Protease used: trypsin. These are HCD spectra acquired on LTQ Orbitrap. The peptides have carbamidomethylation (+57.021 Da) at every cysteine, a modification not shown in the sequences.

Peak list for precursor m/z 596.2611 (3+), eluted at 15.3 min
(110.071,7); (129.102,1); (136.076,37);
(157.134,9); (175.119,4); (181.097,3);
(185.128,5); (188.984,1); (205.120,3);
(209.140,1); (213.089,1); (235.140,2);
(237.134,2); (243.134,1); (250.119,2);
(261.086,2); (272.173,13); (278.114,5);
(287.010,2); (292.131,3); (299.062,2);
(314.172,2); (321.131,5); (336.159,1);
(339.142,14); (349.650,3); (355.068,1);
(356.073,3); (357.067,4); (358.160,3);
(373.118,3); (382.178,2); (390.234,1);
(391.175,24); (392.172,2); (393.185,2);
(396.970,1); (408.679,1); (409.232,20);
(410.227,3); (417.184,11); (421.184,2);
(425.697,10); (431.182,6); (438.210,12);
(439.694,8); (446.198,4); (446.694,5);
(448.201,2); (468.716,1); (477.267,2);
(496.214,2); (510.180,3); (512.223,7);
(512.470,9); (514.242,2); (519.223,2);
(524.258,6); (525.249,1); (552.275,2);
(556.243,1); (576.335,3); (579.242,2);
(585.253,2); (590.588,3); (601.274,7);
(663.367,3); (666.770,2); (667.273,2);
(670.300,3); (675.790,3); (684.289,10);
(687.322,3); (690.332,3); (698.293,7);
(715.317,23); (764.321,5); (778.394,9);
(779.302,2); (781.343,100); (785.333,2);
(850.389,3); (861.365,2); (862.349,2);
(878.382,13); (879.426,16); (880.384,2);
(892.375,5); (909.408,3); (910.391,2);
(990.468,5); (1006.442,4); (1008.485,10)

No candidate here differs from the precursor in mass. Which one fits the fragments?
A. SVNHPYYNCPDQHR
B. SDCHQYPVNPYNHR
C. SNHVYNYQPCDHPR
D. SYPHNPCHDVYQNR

SNHVYNYQPCDHPR, choice C.

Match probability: 99%
Ions assigned: 175.119 -> y1 +R | 272.173 -> y2 +P | 409.232 -> y3 +H | 205.120 -> y3^2+ | 524.258 -> y4 +D | 684.289 -> y5 +C | 781.343 -> y6 +P | 391.175 -> y6^2+ | 909.408 -> y7 +Q | 339.142 -> b3 +SNH | 438.210 -> b4 +V | 601.274 -> b5 +Y | 715.317 -> b6 +N | 358.160 -> b6^2+ | 878.382 -> b7 +Y | 439.694 -> b7^2+ | 1006.442 -> b8 +Q | 764.321 -> y6-NH3 | 892.375 -> y7-NH3 | 446.198 -> y7-H2O^2+ | 446.694 -> y7-NH3^2+ | 666.770 -> y10-NH3^2+ | 321.131 -> b3-H2O | 421.184 -> b4-NH3 | 698.293 -> b6-NH3 | 349.650 -> b6-NH3^2+ | 431.182 -> b7-NH3^2+ | 687.322 -> a6 | 850.389 -> a7 | 590.588 -> precursor-NH3^3+ | 209.140 -> int HV-CO | 237.134 -> int HV | 250.119 -> int YN-CO | 278.114 -> int YN | 292.131 -> int YQ | 373.118 -> int PCD | 510.180 -> int PCDH | 514.242 -> int NHVY | 110.071 -> imm. H | 136.076 -> imm. Y | 667.273 -> y10-NH3^2+ isotope